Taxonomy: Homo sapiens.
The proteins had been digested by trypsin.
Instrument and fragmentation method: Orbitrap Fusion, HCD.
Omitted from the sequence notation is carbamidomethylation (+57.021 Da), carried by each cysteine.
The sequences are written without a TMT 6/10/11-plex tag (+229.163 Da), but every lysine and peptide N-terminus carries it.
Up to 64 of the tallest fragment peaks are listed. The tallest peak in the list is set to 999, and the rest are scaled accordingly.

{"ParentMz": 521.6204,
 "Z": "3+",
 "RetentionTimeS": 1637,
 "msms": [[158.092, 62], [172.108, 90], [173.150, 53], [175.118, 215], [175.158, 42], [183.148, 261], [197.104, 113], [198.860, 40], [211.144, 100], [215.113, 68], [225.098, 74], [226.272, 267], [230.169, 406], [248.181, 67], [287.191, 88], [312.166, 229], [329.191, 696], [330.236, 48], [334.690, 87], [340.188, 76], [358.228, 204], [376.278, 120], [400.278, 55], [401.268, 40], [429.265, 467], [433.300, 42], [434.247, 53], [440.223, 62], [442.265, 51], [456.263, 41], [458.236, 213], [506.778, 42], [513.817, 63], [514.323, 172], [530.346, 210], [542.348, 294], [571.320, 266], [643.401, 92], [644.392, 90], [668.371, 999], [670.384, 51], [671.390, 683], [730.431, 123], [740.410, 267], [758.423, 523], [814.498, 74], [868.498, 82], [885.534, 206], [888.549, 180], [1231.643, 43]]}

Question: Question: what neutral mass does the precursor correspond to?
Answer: The neutral mass is 1561.839 Da, from (m/z − 1.00728) × 3.

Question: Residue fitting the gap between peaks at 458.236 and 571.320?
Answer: That is a gap of 113.084, so it matches leucine or isoleucine (L/I) (residue mass 113.084).

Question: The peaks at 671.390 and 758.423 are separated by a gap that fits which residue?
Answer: The observed gap, 87.033, agrees with the residue mass of serine (S), 87.032.

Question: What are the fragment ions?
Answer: 175.12 is y1 +R | 329.19 is y3 +PG | 458.24 is y4 +E | 571.32 is y5 +L | 668.37 is y6 +P | 334.69 is y6(2+) | 358.23 is b1 +Q | 429.27 is b2 +A | 542.35 is b3 +L | 671.39 is b4 +E | 758.42 is b5 +S | 158.09 is y1-NH3 | 215.11 is y2-NH3 | 312.17 is y3-NH3 | 440.22 is y4-H2O | 740.41 is b5-H2O | 330.24 is a1 | 401.27 is a2 | 643.40 is a4 | 730.43 is a5 | 183.15 is internal-PL-CO | 197.10 is internal-SH-CO | 211.14 is internal-PL | 225.10 is internal-SH | 340.19 is internal-PLE | 230.17 is whole tag

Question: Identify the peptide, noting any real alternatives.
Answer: QALESHPLEPGR (high)

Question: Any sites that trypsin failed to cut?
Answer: None were missed.

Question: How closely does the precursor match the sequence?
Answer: The calculated m/z equals 521.6211; accordingly, the error equals -1.4 ppm.